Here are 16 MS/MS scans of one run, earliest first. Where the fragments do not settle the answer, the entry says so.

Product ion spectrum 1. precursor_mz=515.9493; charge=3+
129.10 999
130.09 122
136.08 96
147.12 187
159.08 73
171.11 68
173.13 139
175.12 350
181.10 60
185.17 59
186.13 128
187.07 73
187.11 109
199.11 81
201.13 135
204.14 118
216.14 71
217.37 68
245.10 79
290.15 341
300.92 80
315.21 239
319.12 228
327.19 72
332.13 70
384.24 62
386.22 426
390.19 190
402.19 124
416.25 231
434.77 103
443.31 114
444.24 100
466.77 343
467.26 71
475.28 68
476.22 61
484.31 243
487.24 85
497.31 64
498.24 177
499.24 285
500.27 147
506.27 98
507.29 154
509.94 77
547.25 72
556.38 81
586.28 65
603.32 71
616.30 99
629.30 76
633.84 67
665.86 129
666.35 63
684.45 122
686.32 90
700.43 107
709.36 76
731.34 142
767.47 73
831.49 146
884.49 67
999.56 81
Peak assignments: y_1-H2O (129.10), y_1-NH3 (130.09), y_1 (147.12), y_2-NH3 (187.11), b_2-NH3 (199.11), y_4-NH3++ (201.13), y_2 (204.14), b_2 (216.14), y_12+++ (444.24), y_5-H2O (497.31), parent-H2O+++ (509.94), b_5 (547.25), y_12-CH4SO++ (633.84), y_12++ (665.86), y_7 (700.43), y_13++ (709.36), y_8-H2O (884.49), y_9 (999.56)
Best hit: KSPM(ox)SPW(ox)GKPTLGK
Posterior probability: 0.40

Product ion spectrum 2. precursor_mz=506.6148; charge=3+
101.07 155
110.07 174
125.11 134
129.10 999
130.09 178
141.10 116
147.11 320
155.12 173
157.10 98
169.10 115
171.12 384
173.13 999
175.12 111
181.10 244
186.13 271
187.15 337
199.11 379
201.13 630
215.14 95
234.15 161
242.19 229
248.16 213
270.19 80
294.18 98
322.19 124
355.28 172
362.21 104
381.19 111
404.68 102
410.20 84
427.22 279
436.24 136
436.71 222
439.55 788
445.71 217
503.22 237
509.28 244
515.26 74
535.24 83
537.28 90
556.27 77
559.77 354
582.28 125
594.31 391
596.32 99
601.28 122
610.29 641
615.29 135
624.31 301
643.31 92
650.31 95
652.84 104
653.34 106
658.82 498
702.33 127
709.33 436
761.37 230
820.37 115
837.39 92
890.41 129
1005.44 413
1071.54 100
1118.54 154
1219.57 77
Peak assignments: imm Q (101.07), y_1 (175.12), b_2 (242.19), y_2 (322.19), b_3 (355.28), y_7-H2O++ (410.20), y_3 (436.24), y_4 (537.28), y_11++ (582.28), y_5 (594.31), y_6 (709.33), y_7-NH3 (820.37), y_7 (837.39)
Best hit: LKIPAGTQN(deam)GTNFR
Posterior probability: 0.90

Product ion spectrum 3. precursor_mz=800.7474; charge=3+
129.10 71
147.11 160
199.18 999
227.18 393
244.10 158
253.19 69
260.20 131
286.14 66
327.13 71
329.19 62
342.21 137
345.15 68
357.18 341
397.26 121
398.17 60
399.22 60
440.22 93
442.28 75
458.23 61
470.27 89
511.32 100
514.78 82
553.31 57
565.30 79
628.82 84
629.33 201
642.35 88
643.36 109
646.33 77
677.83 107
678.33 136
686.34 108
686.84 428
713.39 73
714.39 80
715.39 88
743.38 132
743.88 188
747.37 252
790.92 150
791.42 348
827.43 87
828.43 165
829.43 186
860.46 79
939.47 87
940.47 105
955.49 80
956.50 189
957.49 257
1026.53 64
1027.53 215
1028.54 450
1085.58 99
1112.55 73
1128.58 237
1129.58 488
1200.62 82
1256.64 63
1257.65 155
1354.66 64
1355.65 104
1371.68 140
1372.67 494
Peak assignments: int IN(deam)G (286.14), y_10++ (514.78), y_6 (646.33), b_13-H2O++ (677.83), b_13-NH3++ (678.33), b_13++ (686.84), y_7 (747.37), b_16++ (827.43), y_8 (860.46), y_10 (1028.54), y_11 (1085.58), b_10-H2O (1112.55), parent++ (1200.62), b_13-H2O (1354.66), b_13-NH3 (1355.65), b_13 (1372.67)
Best hit: LKATEETEIN(deam)GQGPAITAEEAAR
Posterior probability: 0.40
Not ruled out: LKATEETEINGQ(deam)GPAITAEEAAR [0.15]
Localization is not certain.

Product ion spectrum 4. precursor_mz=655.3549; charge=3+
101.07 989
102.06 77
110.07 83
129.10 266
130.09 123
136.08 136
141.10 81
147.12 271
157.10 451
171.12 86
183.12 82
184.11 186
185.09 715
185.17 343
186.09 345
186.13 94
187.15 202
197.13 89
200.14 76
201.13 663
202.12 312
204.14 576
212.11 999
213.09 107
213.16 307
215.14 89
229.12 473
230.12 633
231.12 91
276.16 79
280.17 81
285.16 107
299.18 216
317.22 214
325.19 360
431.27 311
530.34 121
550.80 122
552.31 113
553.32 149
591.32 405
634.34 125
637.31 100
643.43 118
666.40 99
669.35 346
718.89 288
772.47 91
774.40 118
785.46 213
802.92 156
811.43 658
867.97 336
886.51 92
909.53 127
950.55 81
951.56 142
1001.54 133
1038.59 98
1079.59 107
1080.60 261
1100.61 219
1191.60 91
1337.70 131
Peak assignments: a_1 (101.07), imm E (102.06), imm H (110.07), y_1-H2O (129.10), y_1-NH3 (130.09), y_1 (147.12), int VG (157.10), int IG (171.12), int LV-CO (185.17), int GQ (186.09), y_2-H2O (186.13), int TI-CO (187.15), int TI-H2O (197.13), a_2 (202.12), y_2 (204.14), b_2-H2O (212.11), int LV (213.16), int TI (215.14), b_2 (230.12), int GQV (285.16), int IGQ (299.18), y_3 (317.22), b_3-H2O (325.19), y_4 (431.27), y_5 (530.34), y_6 (643.43), y_12++ (669.35), y_13++ (718.89), y_7 (772.47), y_14-NH3++ (774.40), y_15-NH3++ (802.92), y_15++ (811.43), y_16++ (867.97), y_8 (909.53), y_12 (1337.70)
Best hit: (cam)-ATIGQVGNEQHELVNIGK
Posterior probability: 0.70

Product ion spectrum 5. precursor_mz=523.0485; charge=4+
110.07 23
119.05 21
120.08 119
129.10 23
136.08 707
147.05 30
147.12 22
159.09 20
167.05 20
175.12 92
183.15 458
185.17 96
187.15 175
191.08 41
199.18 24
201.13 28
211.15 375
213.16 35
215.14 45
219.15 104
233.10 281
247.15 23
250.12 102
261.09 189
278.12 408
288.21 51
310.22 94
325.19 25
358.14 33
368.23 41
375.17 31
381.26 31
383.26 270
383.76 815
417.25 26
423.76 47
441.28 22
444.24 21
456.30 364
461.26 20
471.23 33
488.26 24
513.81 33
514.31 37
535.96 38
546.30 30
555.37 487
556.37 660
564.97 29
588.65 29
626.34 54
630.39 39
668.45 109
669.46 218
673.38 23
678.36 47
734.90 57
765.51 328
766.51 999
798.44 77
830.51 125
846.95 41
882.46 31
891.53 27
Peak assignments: imm H (110.07), y_1 (175.12), a_2 (185.17), b_2 (213.16), y_2 (288.21), y_3 (417.25), b_10-NH3++ (514.31), y_14+++ (535.96), y_4 (546.30), y_15+++ (564.97), y_16+++ (588.65), y_17+++ (626.34), b_13++ (673.38), y_12++ (678.36), y_13++ (734.90), y_15++ (846.95), y_16++ (882.46)
Best hit: VLLASHLGRPN(deam)GEVVEELR
Posterior probability: 0.40

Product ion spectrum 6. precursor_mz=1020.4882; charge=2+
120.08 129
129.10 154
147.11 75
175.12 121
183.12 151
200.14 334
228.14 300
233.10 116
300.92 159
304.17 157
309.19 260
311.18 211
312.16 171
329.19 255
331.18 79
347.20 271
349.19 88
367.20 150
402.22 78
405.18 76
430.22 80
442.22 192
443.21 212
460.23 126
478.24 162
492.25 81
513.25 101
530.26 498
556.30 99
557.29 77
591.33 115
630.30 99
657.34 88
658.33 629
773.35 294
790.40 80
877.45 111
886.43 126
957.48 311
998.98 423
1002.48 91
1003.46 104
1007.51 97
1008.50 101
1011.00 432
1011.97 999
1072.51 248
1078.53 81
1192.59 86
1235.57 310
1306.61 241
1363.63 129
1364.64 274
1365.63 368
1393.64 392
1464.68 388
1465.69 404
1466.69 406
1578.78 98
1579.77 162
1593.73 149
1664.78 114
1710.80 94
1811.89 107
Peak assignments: imm F (120.08), y_1 (175.12), y_2 (304.17), int GFAE (405.18), b_4-NH3 (430.22), y_4 (530.26), b_6-NH3 (630.30), y_6 (658.33), y_7 (773.35), y_8 (886.43), y_9 (957.48), parent-NH3++ (1011.97), y_10 (1072.51), y_11 (1235.57), y_12 (1306.61), b_13-H2O (1364.64), b_13-H2O isotope (1365.63), y_13 (1393.64), y_14 (1464.68), y_14 isotope (1465.69), y_14 2nd isotope (1466.69), y_15 (1593.73), y_16 (1664.78)
Best hit: (carb)-KGFAEASAYDAIDGAPEER
Posterior probability: 0.50

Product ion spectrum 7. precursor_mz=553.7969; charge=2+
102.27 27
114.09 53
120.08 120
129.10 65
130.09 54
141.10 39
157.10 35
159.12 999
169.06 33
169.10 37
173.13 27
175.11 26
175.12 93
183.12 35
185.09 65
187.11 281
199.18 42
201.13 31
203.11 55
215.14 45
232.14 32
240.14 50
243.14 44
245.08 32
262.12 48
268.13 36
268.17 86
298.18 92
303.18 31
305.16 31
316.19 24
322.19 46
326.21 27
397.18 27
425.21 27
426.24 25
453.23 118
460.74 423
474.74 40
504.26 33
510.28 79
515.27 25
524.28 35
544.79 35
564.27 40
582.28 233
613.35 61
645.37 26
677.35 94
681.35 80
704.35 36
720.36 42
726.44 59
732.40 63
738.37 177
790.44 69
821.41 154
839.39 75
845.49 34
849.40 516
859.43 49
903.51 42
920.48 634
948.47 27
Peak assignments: imm F (120.08), int GV-CO (129.10), int GV (157.10), a_2 (159.12), b_2-H2O (169.10), y_1 (175.12), int VT(-h2o) (183.12), b_2 (187.11), int VT(-h2o)G (240.14), b_3-H2O (268.17), y_2-NH3 (305.16), y_2 (322.19), b_5 (426.24), y_3 (453.23), y_8++ (460.74), y_9++ (510.28), parent-H2O++ (544.79), y_4-H2O (564.27), y_4 (582.28), y_5 (681.35), y_6-H2O (720.36), y_6 (738.37), y_7 (821.41), y_8 (920.48)
Best hit: SVVT(-h2o)GVEMFR
Posterior probability: 0.90

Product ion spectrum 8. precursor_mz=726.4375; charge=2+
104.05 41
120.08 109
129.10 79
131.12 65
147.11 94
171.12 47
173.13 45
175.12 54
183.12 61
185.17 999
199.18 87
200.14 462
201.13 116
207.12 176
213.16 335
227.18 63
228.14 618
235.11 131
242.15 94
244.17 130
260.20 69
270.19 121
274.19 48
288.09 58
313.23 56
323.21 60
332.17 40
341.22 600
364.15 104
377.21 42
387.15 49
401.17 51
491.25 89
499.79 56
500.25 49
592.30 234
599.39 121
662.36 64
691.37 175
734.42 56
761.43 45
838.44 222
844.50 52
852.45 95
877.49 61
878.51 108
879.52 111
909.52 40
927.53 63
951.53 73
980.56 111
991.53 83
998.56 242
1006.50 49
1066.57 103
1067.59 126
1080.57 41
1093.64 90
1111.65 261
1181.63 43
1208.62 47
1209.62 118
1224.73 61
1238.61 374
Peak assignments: y_1-H2O (129.10), y_1 (147.11), a_2 (200.14), b_2 (228.14), y_2 (260.20), a_3 (313.23), b_3-H2O (323.21), b_3 (341.22), y_10++ (499.79), y_5 (599.39), y_8 (844.50), y_9-H2O (909.52), y_9 (927.53), y_10-H2O (980.56), y_10 (998.56), y_11-H2O (1093.64), y_11 (1111.65), y_12 (1224.73)
Best hit: NLIIAT(-h2o)GSTPIEIK
Posterior probability: 0.75
Not ruled out: NLIIATGST(-h2o)PIEIK [0.05]; NLIIATGS(-h2o)TPIEIK [0.05]
Localization is not certain.

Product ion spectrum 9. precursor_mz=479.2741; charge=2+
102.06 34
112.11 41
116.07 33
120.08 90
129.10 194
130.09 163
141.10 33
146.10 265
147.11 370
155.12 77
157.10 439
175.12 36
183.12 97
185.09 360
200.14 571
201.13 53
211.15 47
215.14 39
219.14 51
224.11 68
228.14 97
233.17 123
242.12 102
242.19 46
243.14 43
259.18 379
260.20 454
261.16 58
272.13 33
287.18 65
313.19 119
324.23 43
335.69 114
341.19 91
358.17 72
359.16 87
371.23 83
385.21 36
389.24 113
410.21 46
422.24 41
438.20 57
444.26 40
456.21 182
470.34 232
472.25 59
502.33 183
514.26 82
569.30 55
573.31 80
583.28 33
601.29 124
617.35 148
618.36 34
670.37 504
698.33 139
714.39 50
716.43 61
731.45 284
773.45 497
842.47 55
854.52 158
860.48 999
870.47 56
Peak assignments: imm E (102.06), y_1-H2O (129.10), y_1-NH3 (130.09), y_1 (147.11), a_2 (157.10), b_2 (185.09), int IE-CO (215.14), b_3-H2O (224.11), b_3 (242.12), y_2-H2O (242.19), int IE (243.14), y_2 (260.20), int GVD (272.13), a_4 (313.19), b_4 (341.19), int DIE (358.17), int SGVD (359.16), y_3-H2O (371.23), int GVDI (385.21), y_3 (389.24), b_5-H2O (438.20), b_5 (456.21), y_4 (502.33), b_6 (569.30), y_6 (716.43), y_7 (773.45), y_8-H2O (842.47), y_8 (860.48)
Best hit: PSGVDIEIK
Posterior probability: 0.99

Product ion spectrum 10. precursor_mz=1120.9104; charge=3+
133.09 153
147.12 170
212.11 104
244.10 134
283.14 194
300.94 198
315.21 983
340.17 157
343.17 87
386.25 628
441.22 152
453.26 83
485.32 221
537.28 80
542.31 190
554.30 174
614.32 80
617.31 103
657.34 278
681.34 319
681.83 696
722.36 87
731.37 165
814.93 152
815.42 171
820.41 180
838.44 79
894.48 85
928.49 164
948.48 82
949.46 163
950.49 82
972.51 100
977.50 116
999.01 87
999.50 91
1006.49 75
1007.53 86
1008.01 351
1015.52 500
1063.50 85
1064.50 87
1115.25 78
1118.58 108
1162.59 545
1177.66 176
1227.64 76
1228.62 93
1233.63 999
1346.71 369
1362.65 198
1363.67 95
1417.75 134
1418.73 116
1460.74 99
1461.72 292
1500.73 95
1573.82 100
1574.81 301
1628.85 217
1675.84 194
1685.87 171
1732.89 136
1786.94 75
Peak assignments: y_1 (147.12), int PN (212.11), int NE (244.10), int PNA (283.14), y_3 (315.21), int GPNA (340.17), int NEV (343.17), y_4 (386.25), y_5 (485.32), b_6 (542.31), b_12++ (617.31), b_7 (657.34), b_13++ (681.83), b_14-H2O++ (722.36), b_14++ (731.37), y_16++ (814.93), y_16++ isotope (815.42), b_8 (820.41), y_9 (928.49), b_20-H2O++ (999.01), b_20-NH3++ (999.50), b_20++ (1008.01), y_10 (1015.52), y_11 (1162.59), y_12 (1233.63), y_13 (1346.71), b_13 (1362.65), y_14 (1417.75), b_14 (1461.72), b_15 (1574.81), y_16 (1628.85), b_16 (1675.84), y_17 (1685.87), b_17 (1732.89), y_18 (1786.94)
Best hit: RAATAAN(deam)YEGLNEVLTGPNAIAFSNDDVVAPAK
Posterior probability: 0.98

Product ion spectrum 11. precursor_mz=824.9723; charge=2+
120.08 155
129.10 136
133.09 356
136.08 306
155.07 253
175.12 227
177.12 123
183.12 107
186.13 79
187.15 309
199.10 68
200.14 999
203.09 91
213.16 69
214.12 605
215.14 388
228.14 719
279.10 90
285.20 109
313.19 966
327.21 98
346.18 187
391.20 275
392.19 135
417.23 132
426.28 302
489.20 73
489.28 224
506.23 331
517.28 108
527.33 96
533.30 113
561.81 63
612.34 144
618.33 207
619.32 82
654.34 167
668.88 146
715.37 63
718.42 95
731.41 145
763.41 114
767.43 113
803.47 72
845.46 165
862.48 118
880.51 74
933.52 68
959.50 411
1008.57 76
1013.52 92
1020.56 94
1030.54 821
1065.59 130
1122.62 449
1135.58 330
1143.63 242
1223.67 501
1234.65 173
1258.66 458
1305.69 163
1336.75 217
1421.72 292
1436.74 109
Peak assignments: y_1 (175.12), a_2 (186.13), b_2 (214.12), a_3 (285.20), b_3 (313.19), b_4 (426.28), y_4 (517.28), b_5 (527.33), y_10++ (533.30), y_11++ (561.81), y_12++ (612.34), y_5 (654.34), y_13++ (668.88), y_14++ (718.42), y_6 (767.43), y_7 (880.51), y_9 (1008.57), y_10 (1065.59), y_11 (1122.62), y_12 (1223.67), y_13 (1336.75)
Best hit: (carb)-GIVLTGGGALLHNIDR
Posterior probability: 0.85

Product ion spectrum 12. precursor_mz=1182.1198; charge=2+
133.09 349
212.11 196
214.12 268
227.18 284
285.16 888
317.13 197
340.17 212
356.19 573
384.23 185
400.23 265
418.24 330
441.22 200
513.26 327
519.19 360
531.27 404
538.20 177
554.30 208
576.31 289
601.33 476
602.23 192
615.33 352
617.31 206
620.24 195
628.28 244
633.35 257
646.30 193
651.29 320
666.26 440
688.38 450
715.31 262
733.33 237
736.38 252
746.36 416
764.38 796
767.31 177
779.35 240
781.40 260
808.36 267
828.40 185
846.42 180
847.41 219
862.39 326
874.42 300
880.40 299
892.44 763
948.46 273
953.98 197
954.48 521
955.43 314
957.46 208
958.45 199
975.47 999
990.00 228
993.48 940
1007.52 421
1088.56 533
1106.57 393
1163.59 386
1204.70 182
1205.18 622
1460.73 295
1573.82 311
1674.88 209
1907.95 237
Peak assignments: y_6-NH3 (615.33), b_9 (948.46), b_20++ (1007.52), b_14 (1460.73), b_15 (1573.82), b_16 (1674.88)
Best hit: RAATAANYEGLNEVLTGPNAIAF
Posterior probability: 0.75

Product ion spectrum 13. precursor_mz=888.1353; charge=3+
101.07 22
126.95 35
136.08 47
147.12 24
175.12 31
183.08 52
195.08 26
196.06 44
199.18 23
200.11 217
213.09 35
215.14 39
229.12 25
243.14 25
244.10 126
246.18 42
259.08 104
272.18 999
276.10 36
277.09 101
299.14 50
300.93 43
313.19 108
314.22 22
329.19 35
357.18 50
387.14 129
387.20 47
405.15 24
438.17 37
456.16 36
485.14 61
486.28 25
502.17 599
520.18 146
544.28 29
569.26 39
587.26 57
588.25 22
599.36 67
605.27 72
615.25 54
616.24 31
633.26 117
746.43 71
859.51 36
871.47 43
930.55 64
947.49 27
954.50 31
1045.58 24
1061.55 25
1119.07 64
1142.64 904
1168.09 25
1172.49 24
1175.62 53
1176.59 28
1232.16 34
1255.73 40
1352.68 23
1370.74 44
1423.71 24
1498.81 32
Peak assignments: imm Q (101.07), y_1 (147.12), b_2-NH3 (183.08), b_2 (200.11), y_2 (246.18), b_3 (313.19), y_18++ (954.50), y_20++ (1061.55), y_21++ (1119.07), y_22++ (1175.62), y_23++ (1232.16), y_12 (1352.68), y_13 (1423.71)
Best hit: AQLIDDVNGVTLASASNIEKDFDVK
Posterior probability: 0.90

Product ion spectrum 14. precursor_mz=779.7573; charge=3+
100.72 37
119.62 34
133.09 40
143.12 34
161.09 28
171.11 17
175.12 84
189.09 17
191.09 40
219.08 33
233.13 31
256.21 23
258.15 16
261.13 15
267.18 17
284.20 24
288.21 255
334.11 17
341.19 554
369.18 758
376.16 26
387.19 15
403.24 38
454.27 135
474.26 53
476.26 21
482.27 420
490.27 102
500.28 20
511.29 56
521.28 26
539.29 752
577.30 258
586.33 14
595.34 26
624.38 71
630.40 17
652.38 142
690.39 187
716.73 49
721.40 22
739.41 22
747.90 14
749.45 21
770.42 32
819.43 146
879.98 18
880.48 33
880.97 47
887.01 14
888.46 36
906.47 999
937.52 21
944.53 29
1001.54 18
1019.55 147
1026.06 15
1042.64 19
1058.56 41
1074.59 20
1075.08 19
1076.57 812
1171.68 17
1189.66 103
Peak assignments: a_2 (161.09), y_1 (175.12), b_2 (189.09), a_3 (258.15), y_5 (630.40), y_19+++ (716.73), y_14++ (749.45), y_16++ (887.01), y_17++ (944.53), y_18++ (1026.06), y_9 (1042.64), y_19++ (1074.59), y_10 (1171.68)
Best hit: TSPYDFQGLGVEGLEILDKVR picked at isotope +1
Posterior probability: 0.90

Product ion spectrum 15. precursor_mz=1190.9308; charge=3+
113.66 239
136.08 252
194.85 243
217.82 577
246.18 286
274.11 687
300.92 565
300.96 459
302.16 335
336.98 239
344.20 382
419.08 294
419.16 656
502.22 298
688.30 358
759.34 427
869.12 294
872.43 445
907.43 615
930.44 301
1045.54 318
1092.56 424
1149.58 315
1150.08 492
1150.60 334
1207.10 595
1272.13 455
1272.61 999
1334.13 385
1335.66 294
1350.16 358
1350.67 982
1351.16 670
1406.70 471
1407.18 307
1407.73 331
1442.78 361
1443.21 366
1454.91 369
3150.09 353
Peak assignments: y_2 (246.18), b_3 (274.11), b_5 (502.22), b_6 (688.30), b_7 (759.34), b_8 (872.43), y_9 (907.43), y_21++ (1092.56), y_22++ (1149.58), y_22++ isotope (1150.08), y_24++ (1272.13), y_13 (1335.66), y_26++ (1350.16), y_27++ (1406.70)
Best hit: DASLDWALGVMNNGNTVINHLTN(deam)LVGNNSSSDVK
Posterior probability: 0.75

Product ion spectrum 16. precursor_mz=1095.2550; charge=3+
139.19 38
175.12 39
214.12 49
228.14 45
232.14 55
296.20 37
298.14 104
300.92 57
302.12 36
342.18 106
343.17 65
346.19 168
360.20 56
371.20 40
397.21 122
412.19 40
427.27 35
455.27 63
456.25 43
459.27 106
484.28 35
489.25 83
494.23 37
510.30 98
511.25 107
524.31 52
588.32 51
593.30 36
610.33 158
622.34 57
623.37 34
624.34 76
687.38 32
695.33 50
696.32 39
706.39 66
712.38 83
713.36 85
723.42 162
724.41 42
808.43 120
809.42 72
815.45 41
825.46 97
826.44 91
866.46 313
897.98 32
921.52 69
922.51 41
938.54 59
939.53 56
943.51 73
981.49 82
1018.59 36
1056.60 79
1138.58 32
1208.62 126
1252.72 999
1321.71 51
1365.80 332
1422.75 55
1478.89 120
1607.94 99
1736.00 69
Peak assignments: y_1 (175.12), b_2 (214.12), int PVV (296.20), int PAE (298.14), int IND (343.17), y_3 (346.19), int PAEV (397.21), int NPAE (412.19), int LIND (456.25), y_4 (459.27), b_5-NH3 (494.23), int PAEVL (510.30), b_5 (511.25), int PVVLD (524.31), b_6-NH3 (593.30), b_6 (610.33), y_5 (622.34), b_7-NH3 (706.39), b_7 (723.42), y_7 (866.46), y_8 (981.49), b_10 (1018.59), y_10 (1208.62), y_11 (1321.71), y_12 (1422.75)
Best hit: VNPAEVLPVVLDVGTNNETLINDPFYLGNR picked at isotope +1
Posterior probability: 0.80

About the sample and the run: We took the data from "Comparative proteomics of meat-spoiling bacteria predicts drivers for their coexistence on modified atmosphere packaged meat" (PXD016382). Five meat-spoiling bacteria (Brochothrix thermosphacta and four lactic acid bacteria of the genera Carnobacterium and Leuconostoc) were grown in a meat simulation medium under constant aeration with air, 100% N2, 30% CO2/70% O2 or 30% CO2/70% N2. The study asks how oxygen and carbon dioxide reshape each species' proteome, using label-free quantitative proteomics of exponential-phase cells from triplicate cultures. Conditions of this sample: material: bacterial cells; medium: meat simulation medium; time: exponential growth phase. Proteolysis: trypsin. Spectra were acquired by HCD fragmentation; the instrument was Q Exactive HF-X.